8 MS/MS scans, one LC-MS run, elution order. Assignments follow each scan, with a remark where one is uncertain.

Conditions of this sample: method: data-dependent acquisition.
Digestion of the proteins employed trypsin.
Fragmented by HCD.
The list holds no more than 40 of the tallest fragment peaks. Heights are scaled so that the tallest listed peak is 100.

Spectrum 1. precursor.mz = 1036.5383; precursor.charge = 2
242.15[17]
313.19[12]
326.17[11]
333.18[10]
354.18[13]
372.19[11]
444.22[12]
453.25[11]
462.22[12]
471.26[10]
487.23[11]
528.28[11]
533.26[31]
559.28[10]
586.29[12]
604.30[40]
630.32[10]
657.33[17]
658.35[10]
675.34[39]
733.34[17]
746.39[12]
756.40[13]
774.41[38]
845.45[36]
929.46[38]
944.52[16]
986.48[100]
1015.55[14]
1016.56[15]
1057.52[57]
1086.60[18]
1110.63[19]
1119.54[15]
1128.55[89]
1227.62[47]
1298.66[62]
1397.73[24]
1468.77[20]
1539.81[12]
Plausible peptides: {"FGVSAAAAVAVAAGPVEAAEE[Carbamidomethyl]K": "65%"}
Matched peaks:
242.15[17] "internal AAV"
313.19[12] "internal AAAV"
326.17[11] "internal PVE"
333.18[10] "y2"
354.18[13] "unassigned"
372.19[11] "unassigned"
444.22[12] "unassigned"
453.25[11] "unassigned"
462.22[12] "y3"
471.26[10] "unassigned"
487.23[11] "unassigned"
528.28[11] "unassigned"
533.26[31] "unassigned"
559.28[10] "unassigned"
586.29[12] "b7-H2O"
604.30[40] "b7"
630.32[10] "unassigned"
657.33[17] "b8-H2O"
658.35[10] "unassigned"
675.34[39] "b8"
733.34[17] "y6"
746.39[12] "unassigned"
756.40[13] "b9-H2O"
774.41[38] "b9"
845.45[36] "b10"
929.46[38] "y8"
944.52[16] "b11"
986.48[100] "y9"
1015.55[14] "b12"
1016.56[15] "b12 isotope"
1057.52[57] "y10"
1086.60[18] "b13"
1110.63[19] "unassigned"
1119.54[15] "unassigned"
1128.55[89] "y11"
1227.62[47] "y12"
1298.66[62] "y13"
1397.73[24] "y14"
1468.77[20] "b17"
1539.81[12] "b18"

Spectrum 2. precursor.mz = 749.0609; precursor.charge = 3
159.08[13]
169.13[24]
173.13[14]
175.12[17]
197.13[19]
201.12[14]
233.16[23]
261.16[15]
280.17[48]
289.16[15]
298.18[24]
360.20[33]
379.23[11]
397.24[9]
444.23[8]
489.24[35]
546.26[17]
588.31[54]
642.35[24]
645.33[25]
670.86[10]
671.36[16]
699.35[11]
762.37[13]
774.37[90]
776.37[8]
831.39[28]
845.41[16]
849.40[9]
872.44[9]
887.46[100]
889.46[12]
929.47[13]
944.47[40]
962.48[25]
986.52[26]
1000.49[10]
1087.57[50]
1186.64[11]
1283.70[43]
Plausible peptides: {"IFTEDGVSIPVTVIE[Carbamidomethyl]VEANR": "65%", "IFTEDGVSIPVTVIEVE[Carbamidomethyl]ANR": "10%"}
These differ only in where the modification sits.
Matched peaks (first sequence):
159.08[13] "unassigned"
169.13[24] "internal PV-CO"
173.13[14] "internal SI-CO"
175.12[17] "y1"
197.13[19] "internal PV"
201.12[14] "internal SI"
233.16[23] "a2"
261.16[15] "b2"
280.17[48] "internal SIP-H2O"
289.16[15] "y2"
298.18[24] "internal SIP"
360.20[33] "y3"
379.23[11] "unassigned"
397.24[9] "internal VSIP"
444.23[8] "y7++"
489.24[35] "y4"
546.26[17] "unassigned"
588.31[54] "y5"
642.35[24] "y11++"
645.33[25] "unassigned"
670.86[10] "unassigned"
671.36[16] "unassigned"
699.35[11] "unassigned"
762.37[13] "b7"
774.37[90] "y6"
776.37[8] "unassigned"
831.39[28] "b8-H2O"
845.41[16] "unassigned"
849.40[9] "b8"
872.44[9] "unassigned"
887.46[100] "y7"
889.46[12] "unassigned"
929.47[13] "unassigned"
944.47[40] "b9-H2O"
962.48[25] "b9"
986.52[26] "y8"
1000.49[10] "unassigned"
1087.57[50] "y9"
1186.64[11] "y10"
1283.70[43] "y11"

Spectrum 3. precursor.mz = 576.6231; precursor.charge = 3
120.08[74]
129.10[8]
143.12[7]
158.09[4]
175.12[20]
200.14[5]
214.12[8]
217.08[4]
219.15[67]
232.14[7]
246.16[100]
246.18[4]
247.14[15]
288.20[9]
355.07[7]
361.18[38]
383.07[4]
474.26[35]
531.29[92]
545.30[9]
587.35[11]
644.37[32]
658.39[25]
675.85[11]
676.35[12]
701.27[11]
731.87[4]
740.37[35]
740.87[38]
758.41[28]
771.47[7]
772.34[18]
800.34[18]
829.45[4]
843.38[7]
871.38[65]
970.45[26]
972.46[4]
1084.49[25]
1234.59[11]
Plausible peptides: {"FVESVDVAVNLGIDAR with an aluminium ion in place of three protons (+23.958 Da); the site is not settled": "90%"}
Matched peaks:
120.08[74] "imm. F"
129.10[8] "unassigned"
143.12[7] "unassigned"
158.09[4] "y1-NH3"
175.12[20] "y1"
200.14[5] "unassigned"
214.12[8] "internal VN"
217.08[4] "internal ES"
219.15[67] "a2"
232.14[7] "unassigned"
246.16[100] "y2"
246.18[4] "unassigned"
247.14[15] "unassigned"
288.20[9] "unassigned"
355.07[7] "unassigned"
361.18[38] "y3"
383.07[4] "unassigned"
474.26[35] "y4"
531.29[92] "y5"
545.30[9] "unassigned"
587.35[11] "unassigned"
644.37[32] "y6"
658.39[25] "unassigned"
675.85[11] "unassigned"
676.35[12] "unassigned"
701.27[11] "b6"
731.87[4] "unassigned"
740.37[35] "unassigned"
740.87[38] "unassigned"
758.41[28] "y7"
771.47[7] "unassigned"
772.34[18] "a7"
800.34[18] "b7"
829.45[4] "unassigned"
843.38[7] "a8"
871.38[65] "b8"
970.45[26] "b9"
972.46[4] "unassigned"
1084.49[25] "b10"
1234.59[11] "unassigned"

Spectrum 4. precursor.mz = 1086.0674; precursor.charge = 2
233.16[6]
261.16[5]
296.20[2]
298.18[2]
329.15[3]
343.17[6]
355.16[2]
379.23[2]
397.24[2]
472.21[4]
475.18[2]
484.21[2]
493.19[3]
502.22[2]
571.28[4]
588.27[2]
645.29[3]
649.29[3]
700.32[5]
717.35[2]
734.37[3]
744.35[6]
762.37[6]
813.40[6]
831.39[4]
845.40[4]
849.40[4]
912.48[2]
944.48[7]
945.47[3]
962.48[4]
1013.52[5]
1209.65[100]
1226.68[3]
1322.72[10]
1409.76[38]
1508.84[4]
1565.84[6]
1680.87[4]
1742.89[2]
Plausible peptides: not identified

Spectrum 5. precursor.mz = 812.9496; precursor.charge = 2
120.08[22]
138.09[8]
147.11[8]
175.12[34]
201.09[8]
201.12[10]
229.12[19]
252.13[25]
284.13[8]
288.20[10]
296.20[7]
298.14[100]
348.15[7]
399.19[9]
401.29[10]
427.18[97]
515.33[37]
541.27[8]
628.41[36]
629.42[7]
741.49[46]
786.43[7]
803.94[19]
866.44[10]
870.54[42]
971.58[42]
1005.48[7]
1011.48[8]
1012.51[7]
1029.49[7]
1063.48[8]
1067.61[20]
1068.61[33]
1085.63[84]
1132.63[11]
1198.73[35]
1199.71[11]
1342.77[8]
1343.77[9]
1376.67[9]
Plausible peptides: {"SVE[Dehydrated]ELNTELLNLLR": "50%", "S[Dehydrated]VEELNTELLNLLR": "35%"}
These differ only in where the modification sits.
Matched peaks (first sequence):
120.08[22] "unassigned"
138.09[8] "unassigned"
147.11[8] "unassigned"
175.12[34] "y1"
201.09[8] "unassigned"
201.12[10] "unassigned"
229.12[19] "unassigned"
252.13[25] "unassigned"
284.13[8] "unassigned"
288.20[10] "y2"
296.20[7] "unassigned"
298.14[100] "b3"
348.15[7] "unassigned"
399.19[9] "a4"
401.29[10] "y3"
427.18[97] "b4"
515.33[37] "y4"
541.27[8] "unassigned"
628.41[36] "y5"
629.42[7] "unassigned"
741.49[46] "y6"
786.43[7] "unassigned"
803.94[19] "parent-H2O++"
866.44[10] "unassigned"
870.54[42] "y7"
971.58[42] "y8"
1005.48[7] "unassigned"
1011.48[8] "unassigned"
1012.51[7] "unassigned"
1029.49[7] "unassigned"
1063.48[8] "unassigned"
1067.61[20] "y9-H2O"
1068.61[33] "y9-NH3"
1085.63[84] "y9"
1132.63[11] "unassigned"
1198.73[35] "y10"
1199.71[11] "unassigned"
1342.77[8] "unassigned"
1343.77[9] "unassigned"
1376.67[9] "unassigned"

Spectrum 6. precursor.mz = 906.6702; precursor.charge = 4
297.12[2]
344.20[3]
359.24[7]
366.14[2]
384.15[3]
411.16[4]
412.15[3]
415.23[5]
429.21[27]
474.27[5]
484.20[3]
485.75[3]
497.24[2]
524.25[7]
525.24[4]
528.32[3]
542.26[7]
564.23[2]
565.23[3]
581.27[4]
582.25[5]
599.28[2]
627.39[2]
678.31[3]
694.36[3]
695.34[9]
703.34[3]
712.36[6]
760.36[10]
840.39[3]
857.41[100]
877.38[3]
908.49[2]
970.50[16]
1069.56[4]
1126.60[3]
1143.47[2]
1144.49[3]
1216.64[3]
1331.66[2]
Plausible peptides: {"AINENEC[Carbamidomethyl]LTC[Carbamidomethyl]DFEYYRTNRFGINELYYR": "35%"}
Matched peaks:
297.12[2] "unassigned"
344.20[3] "unassigned"
359.24[7] "unassigned"
366.14[2] "unassigned"
384.15[3] "unassigned"
411.16[4] "unassigned"
412.15[3] "unassigned"
415.23[5] "unassigned"
429.21[27] "y6++"
474.27[5] "unassigned"
484.20[3] "unassigned"
485.75[3] "y7++"
497.24[2] "unassigned"
524.25[7] "b5-H2O"
525.24[4] "unassigned"
528.32[3] "unassigned"
542.26[7] "b5"
564.23[2] "unassigned"
565.23[3] "unassigned"
581.27[4] "unassigned"
582.25[5] "unassigned"
599.28[2] "unassigned"
627.39[2] "unassigned"
678.31[3] "unassigned"
694.36[3] "unassigned"
695.34[9] "unassigned"
703.34[3] "unassigned"
712.36[6] "unassigned"
760.36[10] "unassigned"
840.39[3] "y6-NH3"
857.41[100] "y6"
877.38[3] "unassigned"
908.49[2] "unassigned"
970.50[16] "y7"
1069.56[4] "unassigned"
1126.60[3] "unassigned"
1143.47[2] "unassigned"
1144.49[3] "unassigned"
1216.64[3] "unassigned"
1331.66[2] "unassigned"

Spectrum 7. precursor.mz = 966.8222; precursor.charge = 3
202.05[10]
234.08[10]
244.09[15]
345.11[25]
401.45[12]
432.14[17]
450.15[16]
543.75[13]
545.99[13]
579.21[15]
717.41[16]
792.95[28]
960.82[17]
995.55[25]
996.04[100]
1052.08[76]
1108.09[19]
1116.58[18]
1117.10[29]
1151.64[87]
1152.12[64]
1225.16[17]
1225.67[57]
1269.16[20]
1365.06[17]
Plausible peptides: unknown

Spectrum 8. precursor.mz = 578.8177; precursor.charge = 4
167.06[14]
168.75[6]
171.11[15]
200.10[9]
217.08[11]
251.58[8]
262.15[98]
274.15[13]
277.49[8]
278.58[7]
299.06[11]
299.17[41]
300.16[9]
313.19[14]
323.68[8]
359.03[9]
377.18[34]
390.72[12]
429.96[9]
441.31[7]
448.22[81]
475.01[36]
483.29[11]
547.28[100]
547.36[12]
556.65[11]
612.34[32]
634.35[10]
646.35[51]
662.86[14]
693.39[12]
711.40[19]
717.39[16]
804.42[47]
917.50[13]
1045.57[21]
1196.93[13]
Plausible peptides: {"QAIVAEVSEVAK[Acetyl]GALSAVVADSR": "85%"}
Matched peaks:
167.06[14] "unassigned"
168.75[6] "unassigned"
171.11[15] "internal VA"
200.10[9] "b2"
217.08[11] "internal SE"
251.58[8] "unassigned"
262.15[98] "y2"
274.15[13] "y5++"
277.49[8] "unassigned"
278.58[7] "unassigned"
299.06[11] "unassigned"
299.17[41] "internal AK[Acetyl]G"
300.16[9] "internal VAE"
313.19[14] "b3"
323.68[8] "y6++"
359.03[9] "unassigned"
377.18[34] "y3"
390.72[12] "unassigned"
429.96[9] "unassigned"
441.31[7] "unassigned"
448.22[81] "y4"
475.01[36] "unassigned"
483.29[11] "b5"
547.28[100] "y5"
547.36[12] "unassigned"
556.65[11] "unassigned"
612.34[32] "b6"
634.35[10] "b12++"
646.35[51] "y6"
662.86[14] "b13++"
693.39[12] "y14++"
711.40[19] "b7"
717.39[16] "y7"
804.42[47] "y8"
917.50[13] "y9"
1045.57[21] "y11"
1196.93[13] "unassigned"